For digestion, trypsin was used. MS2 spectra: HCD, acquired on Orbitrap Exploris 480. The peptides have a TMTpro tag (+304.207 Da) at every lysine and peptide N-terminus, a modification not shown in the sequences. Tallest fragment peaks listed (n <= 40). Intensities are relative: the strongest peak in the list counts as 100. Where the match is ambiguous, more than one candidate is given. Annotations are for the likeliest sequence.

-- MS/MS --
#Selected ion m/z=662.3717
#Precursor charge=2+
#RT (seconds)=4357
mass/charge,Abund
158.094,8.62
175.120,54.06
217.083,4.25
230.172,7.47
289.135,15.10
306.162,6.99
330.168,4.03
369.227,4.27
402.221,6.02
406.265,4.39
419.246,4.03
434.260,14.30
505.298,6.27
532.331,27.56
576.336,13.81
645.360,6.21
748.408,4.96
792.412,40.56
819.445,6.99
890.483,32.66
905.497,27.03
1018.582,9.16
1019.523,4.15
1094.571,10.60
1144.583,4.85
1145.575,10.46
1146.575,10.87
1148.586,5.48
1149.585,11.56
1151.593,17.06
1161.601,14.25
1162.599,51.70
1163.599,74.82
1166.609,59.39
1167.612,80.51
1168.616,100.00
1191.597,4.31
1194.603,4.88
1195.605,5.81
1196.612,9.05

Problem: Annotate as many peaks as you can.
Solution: y1 (175.120); y2 (306.162); y3 (419.246); y4 (532.331); y6 (748.408); y7 (819.445); y8 (890.483); b1 (434.260); b2 (505.298); b3 (576.336); b5 (792.412); b6 (905.497); b7 (1018.582); y1-NH3 (158.094); y2-NH3 (289.135); y3-NH3 (402.221); b4-H2O (645.360); a1 (406.265); int SEL (330.168)

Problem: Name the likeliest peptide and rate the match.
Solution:
- EAASELLMR: 99%

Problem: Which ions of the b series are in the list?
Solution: b1, b2, b3, b5, b6 and b7.

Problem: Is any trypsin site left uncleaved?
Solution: None were missed.

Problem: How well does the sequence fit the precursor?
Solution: The theoretical value, m/z 662.3667, yields a relative error of +7.5 ppm.

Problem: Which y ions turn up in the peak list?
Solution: y1, y2, y3, y4, y6, y7 and y8.